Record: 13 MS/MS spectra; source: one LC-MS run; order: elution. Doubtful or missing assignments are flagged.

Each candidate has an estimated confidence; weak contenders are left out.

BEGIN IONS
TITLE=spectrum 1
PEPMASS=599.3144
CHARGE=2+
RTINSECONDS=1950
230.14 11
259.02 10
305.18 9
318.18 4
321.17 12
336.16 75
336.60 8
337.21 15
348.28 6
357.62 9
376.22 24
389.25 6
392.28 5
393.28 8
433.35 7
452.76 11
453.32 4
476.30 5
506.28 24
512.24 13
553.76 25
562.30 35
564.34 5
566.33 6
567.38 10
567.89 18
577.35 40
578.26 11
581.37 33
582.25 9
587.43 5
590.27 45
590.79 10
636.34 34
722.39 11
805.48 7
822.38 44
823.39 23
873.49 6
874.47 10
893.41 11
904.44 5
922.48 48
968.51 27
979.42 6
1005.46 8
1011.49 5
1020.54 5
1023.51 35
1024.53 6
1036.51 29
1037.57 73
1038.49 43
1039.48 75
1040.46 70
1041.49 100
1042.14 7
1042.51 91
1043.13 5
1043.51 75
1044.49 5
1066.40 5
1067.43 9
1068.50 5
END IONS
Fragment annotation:
- 922.48: b6
- 590.27: precursor-H2O(2+)
- 822.38: y7
- 562.30: b3
- 1023.51: b7
- 636.34: y5
- 376.22: b1
- 722.39: b4
- 1005.46: b7-H2O
- 433.35: b2
- 1024.53: b7 13C
- 348.28: a1
- 904.44: b6-H2O
- 476.30: y4
Possible identities:
#1 [TMTpro]-AGEC[Carbamidomethyl]TVTR (high)
PTMs: a TMTpro tag on the N-terminus and carbamidomethylation on C4 | Calculated monoisotopic mass: 1196.6144 Da | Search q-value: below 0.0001 | Protein: Phage tail protein (KY5_5460c, A0A291QFY7) | Taxon: Streptomyces formicae

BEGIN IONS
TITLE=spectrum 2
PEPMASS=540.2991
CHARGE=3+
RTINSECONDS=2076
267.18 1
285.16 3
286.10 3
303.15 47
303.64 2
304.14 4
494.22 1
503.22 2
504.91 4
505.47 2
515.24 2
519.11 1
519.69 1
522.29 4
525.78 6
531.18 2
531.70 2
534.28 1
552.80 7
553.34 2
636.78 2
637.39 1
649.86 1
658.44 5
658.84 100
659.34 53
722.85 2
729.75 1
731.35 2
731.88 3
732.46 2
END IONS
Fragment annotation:
- 658.84: b10(2+)
- 303.15: y2
- 552.80: b8(2+)
- 286.10: y2-NH3
- 285.16: y2-H2O
- 515.24: y4
- 503.22: b7(2+)
Possible identities:
#1 [TMTpro]-RGTTPTSVPDQR (fairly high)
PTMs: a TMTpro tag on the N-terminus | Calculated monoisotopic mass: 1617.8759 Da | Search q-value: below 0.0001 | Protein: Putative ATPase (KY5_1602, A0A291Q4D4) | Taxon: Streptomyces formicae

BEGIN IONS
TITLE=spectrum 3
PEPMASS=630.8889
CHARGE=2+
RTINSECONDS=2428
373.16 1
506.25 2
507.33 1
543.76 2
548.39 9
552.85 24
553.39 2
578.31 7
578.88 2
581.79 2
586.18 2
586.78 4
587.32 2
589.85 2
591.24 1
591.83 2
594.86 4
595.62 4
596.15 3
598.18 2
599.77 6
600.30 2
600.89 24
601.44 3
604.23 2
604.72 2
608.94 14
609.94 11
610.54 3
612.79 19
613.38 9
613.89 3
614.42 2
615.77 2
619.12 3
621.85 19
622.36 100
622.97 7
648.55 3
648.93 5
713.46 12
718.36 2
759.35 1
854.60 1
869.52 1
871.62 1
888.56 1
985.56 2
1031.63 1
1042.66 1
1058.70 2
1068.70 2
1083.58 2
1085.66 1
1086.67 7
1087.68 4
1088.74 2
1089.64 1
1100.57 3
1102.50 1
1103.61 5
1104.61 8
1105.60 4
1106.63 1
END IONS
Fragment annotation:
- 622.36: precursor-H2O(2+)
- 713.46: y6
- 548.39: b2
- 1086.67: b7
- 1087.68: b7 13C
- 1058.70: a7
Possible identities:
#1 [TMTpro]-SRPIINTR (high)
PTMs: a TMTpro tag on the N-terminus | Calculated monoisotopic mass: 1259.7635 Da | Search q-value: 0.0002 | Protein: Pup--protein ligase (pafA, A0ABY3WNA6) | Taxon: Streptomyces formicae

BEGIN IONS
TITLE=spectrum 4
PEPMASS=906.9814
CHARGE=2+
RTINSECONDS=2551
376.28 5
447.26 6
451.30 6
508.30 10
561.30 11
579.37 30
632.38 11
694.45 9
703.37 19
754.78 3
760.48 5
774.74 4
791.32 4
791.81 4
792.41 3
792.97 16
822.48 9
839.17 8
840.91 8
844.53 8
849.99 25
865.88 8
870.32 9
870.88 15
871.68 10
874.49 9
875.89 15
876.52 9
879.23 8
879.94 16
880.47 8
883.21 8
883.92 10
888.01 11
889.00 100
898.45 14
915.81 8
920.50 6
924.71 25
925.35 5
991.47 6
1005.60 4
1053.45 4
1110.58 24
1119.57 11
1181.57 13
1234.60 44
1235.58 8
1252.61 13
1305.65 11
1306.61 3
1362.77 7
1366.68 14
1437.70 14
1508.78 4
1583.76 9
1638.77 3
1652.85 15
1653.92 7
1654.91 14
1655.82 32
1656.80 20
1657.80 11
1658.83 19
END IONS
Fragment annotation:
- 1234.60: b10
- 579.37: y3
- 1110.58: y8
- 703.37: b5
- 1437.70: y12
- 1366.68: y11
- 1181.57: y9
- 1252.61: y10
- 1305.65: b11
- 561.30: b3
- 632.38: b4
- 1119.57: b9
- 508.30: y2
- 876.52: y6-NH3
- 822.48: y5
- 694.45: y4
- 1362.77: b12
- 447.26: b2
- 451.30: y1
- 920.50: b7
- 991.47: b8
- 376.28: b1
- 760.48: b6
- 1053.45: y7
- 1306.61: b11 13C
Possible identities:
#1 [TMTpro]-AANAAGC[Carbamidomethyl]AQDAGK[TMTpro] (high)
PTMs: a TMTpro tag on the N-terminus, carbamidomethylation on C7 and a TMTpro tag on K13 | Calculated monoisotopic mass: 1811.9445 Da | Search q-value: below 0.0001 | Protein: Putative membrane protein (KY5_2011c, A0A291Q5N9) | Taxon: Streptomyces formicae

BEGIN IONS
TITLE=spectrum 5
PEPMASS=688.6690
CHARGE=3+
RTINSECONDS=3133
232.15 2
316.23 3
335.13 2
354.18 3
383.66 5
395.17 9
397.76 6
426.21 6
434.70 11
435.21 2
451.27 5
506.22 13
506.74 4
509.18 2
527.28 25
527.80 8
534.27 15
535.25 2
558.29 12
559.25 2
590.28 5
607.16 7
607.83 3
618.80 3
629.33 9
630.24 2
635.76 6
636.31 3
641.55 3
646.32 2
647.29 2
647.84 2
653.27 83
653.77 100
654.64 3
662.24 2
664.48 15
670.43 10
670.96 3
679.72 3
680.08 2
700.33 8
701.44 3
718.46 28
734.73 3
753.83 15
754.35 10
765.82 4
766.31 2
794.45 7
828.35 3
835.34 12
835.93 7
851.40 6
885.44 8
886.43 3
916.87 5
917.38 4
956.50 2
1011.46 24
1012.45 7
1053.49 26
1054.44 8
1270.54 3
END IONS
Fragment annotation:
- 718.46: b11(2+)
- 1053.49: y10
- 527.28: y10(2+)
- 1011.46: b6
- 753.83: b12(2+)
- 534.27: b2
- 506.22: b6(2+) or a2
- 558.29: y4
- 835.34: b13(2+)
- 434.70: y8-NH3(2+) or y8-H2O(2+)
- 629.33: y5
- 395.17: y3
- 1054.44: y10 13C
- 700.33: y6
- 885.44: y8
- 794.45: b4
- 1012.45: b6 13C
- 851.40: b5
- 635.76: y12(2+)
- 590.28: b8(2+)
- 916.87: b14(2+)
- 765.82: y14(2+)
- 618.80: b9(2+)
- 1270.54: y12
- 828.35: y7
- 701.44: y6 13C
- 886.43: y8 13C
- 630.24: y5 13C
- 559.25: y4 13C
- 232.15: y2
- 535.25: b2 13C
- 956.50: y9
Possible identities:
#1 [TMTpro]-TQPYGC[Carbamidomethyl]PAGQAAYYGR (high)
PTMs: a TMTpro tag on the N-terminus and carbamidomethylation on C6 | Calculated monoisotopic mass: 2062.9855 Da | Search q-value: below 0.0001 | Protein: Chitinase (KY5_7324c, A0A291QLA3) | Taxon: Streptomyces formicae

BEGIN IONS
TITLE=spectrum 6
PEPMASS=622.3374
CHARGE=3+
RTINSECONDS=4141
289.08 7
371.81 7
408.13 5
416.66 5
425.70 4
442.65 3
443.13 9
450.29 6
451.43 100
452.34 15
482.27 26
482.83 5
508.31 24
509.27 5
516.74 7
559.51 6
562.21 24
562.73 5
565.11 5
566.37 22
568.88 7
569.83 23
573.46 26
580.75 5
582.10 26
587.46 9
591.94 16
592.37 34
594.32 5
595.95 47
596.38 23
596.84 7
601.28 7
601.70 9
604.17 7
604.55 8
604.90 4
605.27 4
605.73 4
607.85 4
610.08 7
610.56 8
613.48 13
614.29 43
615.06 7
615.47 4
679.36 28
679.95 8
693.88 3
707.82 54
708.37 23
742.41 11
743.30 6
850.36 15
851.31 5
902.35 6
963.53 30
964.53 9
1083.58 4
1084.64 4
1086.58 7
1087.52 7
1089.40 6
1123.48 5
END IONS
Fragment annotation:
- 451.43: y1
- 707.82: b9(2+)
- 614.29: y2
- 963.53: b6
- 482.27: b6(2+)
- 508.31: y5(2+)
- 562.21: b7(2+)
- 596.38: y2-H2O
- 452.34: y1 13C
- 850.36: b5
- 742.41: y3
- 964.53: b6 13C
- 743.30: y3 13C
- 902.35: y4
- 1123.48: b7
- 851.31: b5 13C
- 425.70: b5(2+)
Possible identities:
#1 [TMTpro]-ETDSLLC[Carbamidomethyl]QYK[TMTpro] (high)
PTMs: a TMTpro tag on the N-terminus, carbamidomethylation on C7 and a TMTpro tag on K10 | Calculated monoisotopic mass: 1863.9897 Da | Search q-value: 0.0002 | Protein: peptidylprolyl isomerase (KY5_1441c, A0A291Q428) | Taxon: Streptomyces formicae

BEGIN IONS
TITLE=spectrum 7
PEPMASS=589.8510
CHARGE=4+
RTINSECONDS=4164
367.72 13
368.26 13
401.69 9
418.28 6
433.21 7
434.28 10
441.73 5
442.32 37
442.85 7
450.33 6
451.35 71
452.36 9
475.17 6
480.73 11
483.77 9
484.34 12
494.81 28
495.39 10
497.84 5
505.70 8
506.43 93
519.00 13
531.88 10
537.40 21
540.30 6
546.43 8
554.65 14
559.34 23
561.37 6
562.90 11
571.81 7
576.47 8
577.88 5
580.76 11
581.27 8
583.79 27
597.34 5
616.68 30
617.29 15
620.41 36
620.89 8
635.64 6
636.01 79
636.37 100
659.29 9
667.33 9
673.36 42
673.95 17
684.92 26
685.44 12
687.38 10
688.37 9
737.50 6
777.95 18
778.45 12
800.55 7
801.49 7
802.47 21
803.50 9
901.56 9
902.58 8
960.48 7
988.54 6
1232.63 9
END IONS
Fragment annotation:
- 506.43: y3(2+)
- 451.35: y1
- 673.36: b8(2+)
- 442.32: y2(2+)
- 620.41: y5(2+)
- 616.68: b7(2+)
- 494.81: b5(2+)
- 684.92: y6(2+)
- 559.34: b6(2+)
- 802.47: b4
- 777.95: y7(2+)
- 562.90: y4(2+)
- 434.28: y1-NH3
- 1232.63: b7
- 803.50: b4 13C
- 452.36: y1 13C
- 546.43: b2
- 737.50: b9(2+)
- 988.54: b5
- 418.28: b1
Possible identities:
#1 [TMTpro]-LQQQWEDIQK[TMTpro]K[TMTpro] (high)
PTMs: a TMTpro tag on the N-terminus, a TMTpro tag on K10 and a TMTpro tag on K11 | Calculated monoisotopic mass: 2355.3732 Da | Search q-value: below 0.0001 | Protein: Ribonuclease E (KY5_2715c, A0A291Q8D8) | Taxon: Streptomyces formicae

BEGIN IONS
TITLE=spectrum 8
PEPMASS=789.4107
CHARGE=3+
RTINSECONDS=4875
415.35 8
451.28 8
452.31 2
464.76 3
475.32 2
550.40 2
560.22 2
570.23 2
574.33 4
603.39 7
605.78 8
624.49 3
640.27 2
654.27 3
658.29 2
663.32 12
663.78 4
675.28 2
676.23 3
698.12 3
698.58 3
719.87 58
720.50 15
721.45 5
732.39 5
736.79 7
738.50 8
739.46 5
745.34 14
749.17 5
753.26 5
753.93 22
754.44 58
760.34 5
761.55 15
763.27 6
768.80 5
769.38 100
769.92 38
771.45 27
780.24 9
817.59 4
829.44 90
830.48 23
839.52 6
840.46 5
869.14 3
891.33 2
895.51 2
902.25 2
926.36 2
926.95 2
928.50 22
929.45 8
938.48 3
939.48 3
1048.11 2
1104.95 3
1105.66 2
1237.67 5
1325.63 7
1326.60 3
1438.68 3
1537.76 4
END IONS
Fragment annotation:
- 769.38: b12(2+)
- 829.44: y8
- 719.87: b11(2+)
- 830.48: y8 13C
- 928.50: y9
- 780.24: y15(2+)
- 415.35: y8(2+)
- 929.45: y9 13C
- 1325.63: b10
- 732.39: y7
- 1537.76: b12
- 574.33: b3
- 464.76: y9(2+)
- 1438.68: b11
- 1326.60: b10 13C
- 675.28: y6
- 475.32: b2
- 658.29: y6-NH3
- 560.22: y5
- 895.51: b6
Possible identities:
#1 [TMTpro]-GIVFSSEDADIVPGDTNGLR (high)
PTMs: a TMTpro tag on the N-terminus | Calculated monoisotopic mass: 2365.2086 Da | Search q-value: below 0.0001 | Protein: Protein TolB (KY5_5698, A0A291QGS9) | Taxon: Streptomyces formicae

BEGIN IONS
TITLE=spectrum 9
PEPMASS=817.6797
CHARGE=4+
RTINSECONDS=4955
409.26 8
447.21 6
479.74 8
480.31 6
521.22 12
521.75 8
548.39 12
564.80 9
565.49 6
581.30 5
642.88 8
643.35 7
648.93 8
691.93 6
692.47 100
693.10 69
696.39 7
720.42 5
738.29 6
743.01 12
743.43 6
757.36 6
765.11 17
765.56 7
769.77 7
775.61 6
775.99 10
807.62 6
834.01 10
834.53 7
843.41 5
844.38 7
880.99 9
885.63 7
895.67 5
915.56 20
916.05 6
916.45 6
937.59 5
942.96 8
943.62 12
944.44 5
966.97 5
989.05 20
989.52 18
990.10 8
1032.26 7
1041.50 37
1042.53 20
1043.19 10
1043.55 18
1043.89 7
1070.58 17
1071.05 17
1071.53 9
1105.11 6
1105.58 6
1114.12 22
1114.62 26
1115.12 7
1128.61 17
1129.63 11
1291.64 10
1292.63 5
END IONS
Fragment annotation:
- 692.47: b7(2+)
- 1041.50: y9
- 1114.12: b14(2+)
- 989.05: b12(2+)
- 915.56: b11(2+)
- 1042.53: y9 13C
- 1070.58: b13(2+)
- 1128.61: y10
- 521.22: y9(2+)
- 1129.63: y10 13C
- 834.01: b10(2+)
- 1291.64: y11
- 564.80: y10(2+)
- 642.88: b6(2+)
- 409.26: y3
- 942.96: y16(2+)
- 696.39: y6
- 480.31: y4
- 1292.63: y11 13C
- 843.41: y7
- 581.30: y5
Possible identities:
#1 [TMTpro]-YVIGDK[TMTpro]VPGEYFYSPTFDTAPHR (high)
PTMs: a TMTpro tag on the N-terminus and a TMTpro tag on K6 | Calculated monoisotopic mass: 3266.6897 Da | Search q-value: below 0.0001 | Protein: N-acetylmuramoyl-L-alanine amidase (KY5_7686c, A0A291QMJ0) | Taxon: Streptomyces formicae

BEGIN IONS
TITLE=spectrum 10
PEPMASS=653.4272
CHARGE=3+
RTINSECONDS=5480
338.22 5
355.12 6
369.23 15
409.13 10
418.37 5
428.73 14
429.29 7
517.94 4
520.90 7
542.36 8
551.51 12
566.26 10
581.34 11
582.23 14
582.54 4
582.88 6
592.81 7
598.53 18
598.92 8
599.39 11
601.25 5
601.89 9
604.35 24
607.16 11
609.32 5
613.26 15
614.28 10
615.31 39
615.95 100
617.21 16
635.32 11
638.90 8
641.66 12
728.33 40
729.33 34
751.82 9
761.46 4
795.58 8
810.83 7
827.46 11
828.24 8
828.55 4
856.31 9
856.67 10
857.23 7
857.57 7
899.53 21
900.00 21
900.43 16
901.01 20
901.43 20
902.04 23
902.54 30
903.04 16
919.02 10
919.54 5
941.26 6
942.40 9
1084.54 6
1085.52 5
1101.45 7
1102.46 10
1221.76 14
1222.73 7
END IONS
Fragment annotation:
- 369.23: b1(2+)
- 1221.76: y11
- 751.82: b8(2+)
- 638.90: b6(2+)
- 795.58: y7
- 1222.73: y11 13C
- 517.94: b4(2+)
Possible identities:
#1 [TMTpro]-K[TMTpro]PSLELLLPIAR (fairly high)
PTMs: a TMTpro tag on the N-terminus and a TMTpro tag on K1 | Calculated monoisotopic mass: 1957.2585 Da | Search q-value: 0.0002 | Protein: Cys-tRNA(Pro) deacylase YbaK (KY5_0789c, A0A291Q2U1) | Taxon: Streptomyces formicae

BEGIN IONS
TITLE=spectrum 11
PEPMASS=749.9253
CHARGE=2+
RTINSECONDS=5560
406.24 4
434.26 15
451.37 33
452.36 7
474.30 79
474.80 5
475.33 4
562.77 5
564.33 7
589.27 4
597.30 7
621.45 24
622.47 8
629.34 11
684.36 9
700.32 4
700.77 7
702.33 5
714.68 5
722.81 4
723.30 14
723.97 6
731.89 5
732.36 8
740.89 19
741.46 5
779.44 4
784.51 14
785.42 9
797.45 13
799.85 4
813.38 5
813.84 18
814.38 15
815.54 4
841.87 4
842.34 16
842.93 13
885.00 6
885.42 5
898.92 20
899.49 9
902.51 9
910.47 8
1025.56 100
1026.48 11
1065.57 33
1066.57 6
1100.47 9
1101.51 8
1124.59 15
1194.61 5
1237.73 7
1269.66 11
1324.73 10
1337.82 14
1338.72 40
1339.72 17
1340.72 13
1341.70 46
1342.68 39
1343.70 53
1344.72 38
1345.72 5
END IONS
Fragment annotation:
- 1025.56: b6
- 474.30: y4
- 1065.57: y9
- 740.89: precursor-H2O(2+)
- 1124.59: b7
- 434.26: b1
- 797.45: b4
- 1026.48: b6 13C
- 1324.73: b9
- 902.51: y8
- 684.36: b3
- 910.47: b5
- 1237.73: b8
- 597.30: b2
- 1066.57: y9 13C
- 702.33: y6
- 885.42: y8-NH3
- 589.27: y5
- 779.44: b4-H2O
- 406.24: a1
Possible identities:
#1 [TMTpro]-EYSLLDVLSR (high)
PTMs: a TMTpro tag on the N-terminus | Calculated monoisotopic mass: 1497.8363 Da | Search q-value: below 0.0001

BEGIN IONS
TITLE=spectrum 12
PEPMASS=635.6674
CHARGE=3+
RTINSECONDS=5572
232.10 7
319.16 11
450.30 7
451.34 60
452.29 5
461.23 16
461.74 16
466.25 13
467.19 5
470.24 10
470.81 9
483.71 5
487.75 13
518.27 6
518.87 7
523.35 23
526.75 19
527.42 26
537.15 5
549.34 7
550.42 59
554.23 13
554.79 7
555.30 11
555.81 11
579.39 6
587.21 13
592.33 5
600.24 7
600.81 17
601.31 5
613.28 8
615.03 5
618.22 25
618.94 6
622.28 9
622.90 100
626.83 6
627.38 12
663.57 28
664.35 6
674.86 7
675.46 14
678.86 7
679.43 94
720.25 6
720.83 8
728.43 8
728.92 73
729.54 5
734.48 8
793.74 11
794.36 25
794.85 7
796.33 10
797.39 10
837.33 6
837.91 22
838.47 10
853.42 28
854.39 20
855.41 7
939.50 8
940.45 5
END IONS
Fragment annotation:
- 853.42: y8
- 794.36: b12(2+)
- 837.91: b13(2+)
- 854.39: y8 13C
- 526.75: b7(2+)
- 466.25: y4
- 319.16: y3
- 796.33: y7
- 939.50: b6
- 232.10: y2
- 579.39: y5
- 467.19: y4 13C
- 940.45: b6 13C
- 483.71: y9(2+)
Possible identities:
#1 [TMTpro]-SLEGTFLGGC[Carbamidomethyl]LFSGR (low)
#2 [TMTpro]-SLEGTFLGGC[Carbamidomethyl]IFSGR (very low)

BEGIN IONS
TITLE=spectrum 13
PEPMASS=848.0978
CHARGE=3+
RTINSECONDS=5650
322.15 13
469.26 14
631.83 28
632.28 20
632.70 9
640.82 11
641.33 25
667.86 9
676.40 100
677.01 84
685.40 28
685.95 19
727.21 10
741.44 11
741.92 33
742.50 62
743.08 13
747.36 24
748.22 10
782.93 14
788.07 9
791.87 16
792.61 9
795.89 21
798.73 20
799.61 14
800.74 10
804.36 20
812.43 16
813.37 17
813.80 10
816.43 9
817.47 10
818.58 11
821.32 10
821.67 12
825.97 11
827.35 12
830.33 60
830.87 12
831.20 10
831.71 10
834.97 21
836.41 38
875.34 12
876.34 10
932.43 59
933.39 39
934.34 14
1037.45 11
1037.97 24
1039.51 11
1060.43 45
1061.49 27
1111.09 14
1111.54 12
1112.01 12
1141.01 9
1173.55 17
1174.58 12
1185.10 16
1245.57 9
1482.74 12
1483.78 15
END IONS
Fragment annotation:
- 676.40: b10-H2O(2+)
- 932.43: y7
- 1060.43: y8
- 933.39: y7 13C
- 741.92: b11(2+)
- 685.40: b10(2+)
- 1061.49: y8 13C
- 1037.97: b16(2+)
- 747.36: y5
- 632.28: y4
- 1173.55: y9
- 1111.09: b17(2+)
- 469.26: y3
- 322.15: y2
- 1174.58: y9 13C
- 1482.74: b11
- 875.34: y6
- 1039.51: b6
- 640.82: b9-H2O(2+)
- 748.22: y5 13C
Possible identities:
#1 [TMTpro]-IDTLYEGTTAIQGQDYFFR (fairly high)
PTMs: a TMTpro tag on the N-terminus | Calculated monoisotopic mass: 2541.2712 Da | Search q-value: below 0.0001 | Protein: Broad-specificity linear acyl-CoA dehydrogenase FadE5 (KY5_4145c, A0A291QCH4) | Taxon: Streptomyces formicae

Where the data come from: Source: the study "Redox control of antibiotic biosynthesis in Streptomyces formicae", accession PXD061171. Species of origin: Streptomyces formicae. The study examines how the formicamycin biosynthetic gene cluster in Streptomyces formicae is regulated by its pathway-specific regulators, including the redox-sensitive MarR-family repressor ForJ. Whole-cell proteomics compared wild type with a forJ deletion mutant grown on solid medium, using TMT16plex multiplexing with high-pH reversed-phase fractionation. Proteins were subjected to digestion with trypsin. Instrument: Orbitrap Eclipse, CID. Fragment tolerance: 0.5 m/z.